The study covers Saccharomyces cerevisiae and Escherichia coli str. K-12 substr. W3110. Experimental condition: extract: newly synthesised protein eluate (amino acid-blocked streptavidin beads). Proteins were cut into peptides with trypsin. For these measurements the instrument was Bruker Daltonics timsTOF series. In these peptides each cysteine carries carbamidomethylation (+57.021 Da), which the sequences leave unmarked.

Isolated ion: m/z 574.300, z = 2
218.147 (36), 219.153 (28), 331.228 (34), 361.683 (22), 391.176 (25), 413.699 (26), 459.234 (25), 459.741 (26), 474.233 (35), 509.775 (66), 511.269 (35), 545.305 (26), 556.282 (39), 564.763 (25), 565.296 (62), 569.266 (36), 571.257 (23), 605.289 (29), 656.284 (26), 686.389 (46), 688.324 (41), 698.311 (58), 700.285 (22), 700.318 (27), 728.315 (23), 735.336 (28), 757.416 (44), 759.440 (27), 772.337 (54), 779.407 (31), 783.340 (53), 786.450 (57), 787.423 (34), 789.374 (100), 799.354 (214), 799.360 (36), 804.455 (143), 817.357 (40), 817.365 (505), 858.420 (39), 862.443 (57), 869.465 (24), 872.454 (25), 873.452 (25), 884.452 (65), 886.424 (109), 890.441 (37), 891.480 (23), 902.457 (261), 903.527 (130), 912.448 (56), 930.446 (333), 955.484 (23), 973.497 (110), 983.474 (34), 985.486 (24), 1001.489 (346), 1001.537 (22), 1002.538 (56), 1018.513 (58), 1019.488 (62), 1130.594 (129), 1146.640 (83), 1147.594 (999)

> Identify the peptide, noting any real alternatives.
EDVSRETIAK [99%]

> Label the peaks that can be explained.
218.147 (y2), 331.228 (y3), 509.775 (y9^2+), 565.296 (prec-H2O^2+), 569.266 (b5-H2O), 698.311 (b6-H2O), 786.450 (y7-H2O), 787.423 (y7-NH3), 789.374 (a7), 799.360 (b7-H2O), 804.455 (y7), 817.365 (b7), 902.457 (a8), 903.527 (y8), 912.448 (b8-H2O), 930.446 (b8), 983.474 (b9-H2O), 1001.489 (b9), 1001.537 (y9-NH3), 1147.594 (prec)

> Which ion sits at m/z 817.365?
At m/z 817.365: b7, corresponding to the first 7 residues (EDVSRET), charge 1+.

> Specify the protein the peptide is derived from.
5-methyltetrahydropteroyltriglutamate--homocysteine methyltransferase (metE, Q8X8L5, Escherichia coli), residues 566 to 575.